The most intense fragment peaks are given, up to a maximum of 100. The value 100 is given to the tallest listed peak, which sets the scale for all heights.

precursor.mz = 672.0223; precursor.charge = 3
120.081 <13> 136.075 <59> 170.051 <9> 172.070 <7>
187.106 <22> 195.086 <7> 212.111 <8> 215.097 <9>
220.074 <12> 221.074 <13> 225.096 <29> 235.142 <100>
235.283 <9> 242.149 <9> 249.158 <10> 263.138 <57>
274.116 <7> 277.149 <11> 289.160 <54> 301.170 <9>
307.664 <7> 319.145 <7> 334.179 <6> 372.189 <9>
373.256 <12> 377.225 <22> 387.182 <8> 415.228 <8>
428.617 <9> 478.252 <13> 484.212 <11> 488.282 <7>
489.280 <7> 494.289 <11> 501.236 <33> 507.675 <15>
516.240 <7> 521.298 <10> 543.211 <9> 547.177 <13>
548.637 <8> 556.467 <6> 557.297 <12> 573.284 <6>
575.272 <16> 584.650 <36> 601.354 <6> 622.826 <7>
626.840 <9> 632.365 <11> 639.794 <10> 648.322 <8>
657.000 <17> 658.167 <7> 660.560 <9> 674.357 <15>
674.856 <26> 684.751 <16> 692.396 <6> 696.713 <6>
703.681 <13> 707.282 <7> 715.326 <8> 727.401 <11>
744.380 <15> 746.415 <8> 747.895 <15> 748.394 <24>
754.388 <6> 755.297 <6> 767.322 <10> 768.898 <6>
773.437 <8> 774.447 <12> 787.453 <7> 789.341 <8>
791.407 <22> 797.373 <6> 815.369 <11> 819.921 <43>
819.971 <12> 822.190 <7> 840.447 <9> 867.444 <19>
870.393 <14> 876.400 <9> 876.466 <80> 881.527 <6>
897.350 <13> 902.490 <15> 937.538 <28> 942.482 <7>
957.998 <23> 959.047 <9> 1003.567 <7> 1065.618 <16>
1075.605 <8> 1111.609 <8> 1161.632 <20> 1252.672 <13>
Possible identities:
* VYIGSFWSHPLLIPDNR (99%)
Mods: none
Calculated monoisotopic mass: 2013.0472 Da
Explained intensity: 46%
Backbone bonds with an ion: 12 of 16
Residues whose order the peaks leave open: S8-H9, P10-L11, P14-D15, N16-R17
Matched peaks: 120.081: immonium F, 136.075: immonium Y, 225.096: internal SH, 235.142: a_2, 263.138: b_2, 274.116: internal WS, 289.160: y_2, 307.664: y_5^2, 415.228: b_4-18, 484.212: y_4-17, 501.236: y_4, 674.357: y_11^2, 727.401: y_6, 747.895: y_12^2, 748.394: b_13-18^2, 791.407: y_13^2, 819.921: y_14^2, 867.444: y_15-18^2, 876.466: y_15^2, 937.538: y_8, 957.998: y_16^2, 1161.632: y_10

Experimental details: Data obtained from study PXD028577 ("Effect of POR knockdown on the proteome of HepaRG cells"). Organism(s): Homo sapiens. Sample conditions: strain: HepaRG; material: differentiated HepaRG cells. Protein digestion was performed with trypsin. The mass spectrometer used for acquisition was 6550 iFunnel Q-TOF LC/MS.